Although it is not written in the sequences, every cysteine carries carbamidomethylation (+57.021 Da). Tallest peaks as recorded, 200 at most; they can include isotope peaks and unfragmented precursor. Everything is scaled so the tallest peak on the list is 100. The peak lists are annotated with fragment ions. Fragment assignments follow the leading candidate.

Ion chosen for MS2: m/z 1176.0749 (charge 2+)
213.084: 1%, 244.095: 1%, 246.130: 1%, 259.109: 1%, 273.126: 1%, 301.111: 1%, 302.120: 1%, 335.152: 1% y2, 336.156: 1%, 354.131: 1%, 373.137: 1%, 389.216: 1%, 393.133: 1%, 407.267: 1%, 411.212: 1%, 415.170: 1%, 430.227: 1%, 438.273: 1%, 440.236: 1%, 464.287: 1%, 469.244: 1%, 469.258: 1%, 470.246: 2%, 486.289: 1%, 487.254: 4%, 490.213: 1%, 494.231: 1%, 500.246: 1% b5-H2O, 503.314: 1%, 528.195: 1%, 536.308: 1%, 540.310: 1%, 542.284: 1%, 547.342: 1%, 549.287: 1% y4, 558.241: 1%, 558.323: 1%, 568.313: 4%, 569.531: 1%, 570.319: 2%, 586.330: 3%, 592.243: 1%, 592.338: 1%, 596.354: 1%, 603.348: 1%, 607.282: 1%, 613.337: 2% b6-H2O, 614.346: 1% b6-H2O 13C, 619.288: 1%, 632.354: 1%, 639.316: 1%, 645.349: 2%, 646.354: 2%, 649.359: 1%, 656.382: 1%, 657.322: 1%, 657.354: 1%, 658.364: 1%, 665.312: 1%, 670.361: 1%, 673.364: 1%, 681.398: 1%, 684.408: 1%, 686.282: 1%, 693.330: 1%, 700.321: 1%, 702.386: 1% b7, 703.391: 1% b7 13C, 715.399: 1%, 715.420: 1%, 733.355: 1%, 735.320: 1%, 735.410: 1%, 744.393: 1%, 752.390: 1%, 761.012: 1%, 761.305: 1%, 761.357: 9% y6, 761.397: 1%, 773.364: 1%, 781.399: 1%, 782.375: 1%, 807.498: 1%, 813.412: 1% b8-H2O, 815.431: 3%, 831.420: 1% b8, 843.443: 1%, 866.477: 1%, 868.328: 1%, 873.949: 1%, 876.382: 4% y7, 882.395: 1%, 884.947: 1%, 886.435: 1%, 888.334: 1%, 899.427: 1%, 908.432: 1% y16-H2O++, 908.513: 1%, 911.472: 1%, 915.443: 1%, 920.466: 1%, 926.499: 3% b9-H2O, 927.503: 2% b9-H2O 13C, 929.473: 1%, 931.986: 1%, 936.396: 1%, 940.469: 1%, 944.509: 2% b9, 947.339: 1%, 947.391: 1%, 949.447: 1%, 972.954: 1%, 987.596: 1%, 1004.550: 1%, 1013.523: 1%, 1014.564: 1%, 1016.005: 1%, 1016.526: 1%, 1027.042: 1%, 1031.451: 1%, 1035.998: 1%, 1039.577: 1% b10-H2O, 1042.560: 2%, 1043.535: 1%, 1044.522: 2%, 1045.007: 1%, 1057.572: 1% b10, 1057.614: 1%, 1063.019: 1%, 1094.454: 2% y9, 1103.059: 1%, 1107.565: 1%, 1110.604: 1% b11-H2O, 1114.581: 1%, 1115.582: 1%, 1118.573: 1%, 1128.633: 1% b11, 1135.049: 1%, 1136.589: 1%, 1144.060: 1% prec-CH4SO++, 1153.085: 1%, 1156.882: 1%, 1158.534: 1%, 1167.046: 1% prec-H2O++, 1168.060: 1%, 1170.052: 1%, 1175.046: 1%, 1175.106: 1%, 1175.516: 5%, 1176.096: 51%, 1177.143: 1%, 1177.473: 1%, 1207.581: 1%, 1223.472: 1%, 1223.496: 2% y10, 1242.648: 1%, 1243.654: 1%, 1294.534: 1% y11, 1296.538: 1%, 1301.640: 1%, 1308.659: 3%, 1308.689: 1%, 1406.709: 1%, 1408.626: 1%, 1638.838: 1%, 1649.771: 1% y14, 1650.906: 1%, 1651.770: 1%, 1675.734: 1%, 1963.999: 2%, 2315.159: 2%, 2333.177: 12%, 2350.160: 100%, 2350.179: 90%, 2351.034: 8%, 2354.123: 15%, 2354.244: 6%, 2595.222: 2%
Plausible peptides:
- TYGPVLAELIAEM[Oxidation]ADPDTICR | 90%
Mods: oxidation on M13 | Elemental formula: C101H163N25O35S2 | Precursor mass error: +7.1 ppm | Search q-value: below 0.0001 | Neutral mass: 2350.135 Da | Residues whose order the peaks leave open: T1-A7, M13-A14, P16-D17, T18-I19, C20-R21

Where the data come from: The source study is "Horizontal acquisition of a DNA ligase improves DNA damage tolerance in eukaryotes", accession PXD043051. Origin (species): Adineta vaga. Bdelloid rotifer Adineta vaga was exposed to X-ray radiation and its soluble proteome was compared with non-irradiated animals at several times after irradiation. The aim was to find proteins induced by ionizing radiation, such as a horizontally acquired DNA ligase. Conditions of this sample: material: whole animal soluble protein extract. Digestion was done with trypsin. Instrument = timsTOF Pro.